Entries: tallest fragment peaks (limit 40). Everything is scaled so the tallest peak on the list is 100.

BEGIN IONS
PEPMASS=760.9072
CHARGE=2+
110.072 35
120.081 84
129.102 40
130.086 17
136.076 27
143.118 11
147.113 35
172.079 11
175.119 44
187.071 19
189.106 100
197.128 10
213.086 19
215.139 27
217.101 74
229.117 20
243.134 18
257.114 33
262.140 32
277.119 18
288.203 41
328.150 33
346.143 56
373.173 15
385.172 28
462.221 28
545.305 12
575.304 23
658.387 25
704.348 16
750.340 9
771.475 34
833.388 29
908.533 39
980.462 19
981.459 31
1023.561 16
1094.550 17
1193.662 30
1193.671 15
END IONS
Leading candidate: [Formyl]-DIAGLDHLIQELR (80%)
Peak labels: 175.12 y1, 288.20 y2, 908.53 y7, 110.07 H immonium, 771.48 y6, 328.15 b3, 257.11 b2, 1193.66 y10, 385.17 b4, 658.39 y5, 229.12 a2, 1023.56 y8, 545.31 y4, 750.34 b7

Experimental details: Organisms in this study: Spodoptera frugiperda and Trichoplusia ni. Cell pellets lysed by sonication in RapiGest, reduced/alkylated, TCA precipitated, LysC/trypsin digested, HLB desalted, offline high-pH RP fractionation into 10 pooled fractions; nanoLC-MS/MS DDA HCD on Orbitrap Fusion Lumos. Experimental condition: strain: Sf21; material: cells; extract: tryptic peptides, high pH reversed-phase prefractionated; method: MaxQuant Andromeda peak list, HCD FTMS. Proteolysis: trypsin. Note that fragments of known charge are reported as if singly charged.